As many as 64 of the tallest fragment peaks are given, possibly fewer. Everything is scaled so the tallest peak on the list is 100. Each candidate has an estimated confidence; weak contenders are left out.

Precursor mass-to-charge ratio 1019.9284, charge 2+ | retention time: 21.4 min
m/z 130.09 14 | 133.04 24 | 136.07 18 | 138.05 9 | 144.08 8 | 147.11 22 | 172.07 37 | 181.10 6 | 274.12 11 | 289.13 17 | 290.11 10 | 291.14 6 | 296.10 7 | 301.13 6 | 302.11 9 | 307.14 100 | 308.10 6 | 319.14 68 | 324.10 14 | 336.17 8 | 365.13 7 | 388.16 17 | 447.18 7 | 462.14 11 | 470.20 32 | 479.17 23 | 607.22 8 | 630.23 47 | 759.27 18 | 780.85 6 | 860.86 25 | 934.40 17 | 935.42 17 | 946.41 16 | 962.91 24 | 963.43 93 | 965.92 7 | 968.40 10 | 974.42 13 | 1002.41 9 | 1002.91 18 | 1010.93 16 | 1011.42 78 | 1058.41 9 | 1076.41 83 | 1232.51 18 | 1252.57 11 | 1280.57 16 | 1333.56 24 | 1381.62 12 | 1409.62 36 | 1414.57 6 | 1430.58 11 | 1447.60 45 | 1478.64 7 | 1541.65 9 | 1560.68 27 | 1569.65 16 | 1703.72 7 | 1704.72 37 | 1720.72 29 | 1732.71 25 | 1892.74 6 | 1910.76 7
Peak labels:
  147.11 y1 +K
  307.14 y2 +C(cam)
  470.20 y3 +Y
  630.23 y4 +C(cam)
  759.27 y5 +E
  1076.41 y8 +PGY
  1232.51 y9 +R
  1333.56 y10 +T
  1447.60 y11 +N
  1560.68 y12 +L
  780.85 y12^2+
  1720.72 y13 +C(cam)
  860.86 y13^2+
  934.40 y14^2+ +F
  962.91 y15^2+ +G
  172.07 b2 +NG
  319.14 b3 +F
  479.17 b4 +C(cam)
  963.43 b8
  1280.57 b11 +PGY
  1409.62 b12 +E
  1569.65 b13 +C(cam)
  1732.71 b14 +Y
  1892.74 b15 +C(cam)
  130.09 y1-NH3
  289.13 y2-H2O
  290.11 y2-NH3
  1058.41 y8-H2O
  1430.58 y11-NH3
  301.13 b3-H2O
  302.11 b3-NH3
  462.14 b4-NH3
  946.41 b8-NH3
  144.08 a2
  291.14 a3
  1381.62 a12
  1541.65 a13
  1704.72 a14
  1011.42 precursor-NH3^2+
  274.12 C(cam)L internal
  296.10 C(cam)Y-CO internal
  308.10 FC(cam) internal
  324.10 C(cam)Y internal
  365.13 GFC(cam) internal
  388.16 C(cam)LN internal
  447.18 PGYE internal
  133.04 imm(C(cam))
  136.07 imm(Y)
Candidates, best first:
1. NGFC(cam)LNTRPGYEC(cam)YC(cam)K - 99%
Modified residues: carbamidomethylation on C4, carbamidomethylation on C13 and carbamidomethylation on C15; Elemental formula: C86H127N25O27S3; Precursor mass error: -3.6 ppm; Share of listed intensity explained: 88%; Protein: Latent-transforming growth factor beta-binding protein 1 (LTBP1, Q14766); Residues: 1438-1453; Taxon: Homo sapiens

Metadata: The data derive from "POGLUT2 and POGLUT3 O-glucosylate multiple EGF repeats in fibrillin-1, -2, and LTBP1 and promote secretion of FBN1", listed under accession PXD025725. The biological source of the sample is Homo sapiens. The protease here was trypsin. Fragment spectra were generated by HCD and measured on Q Exactive.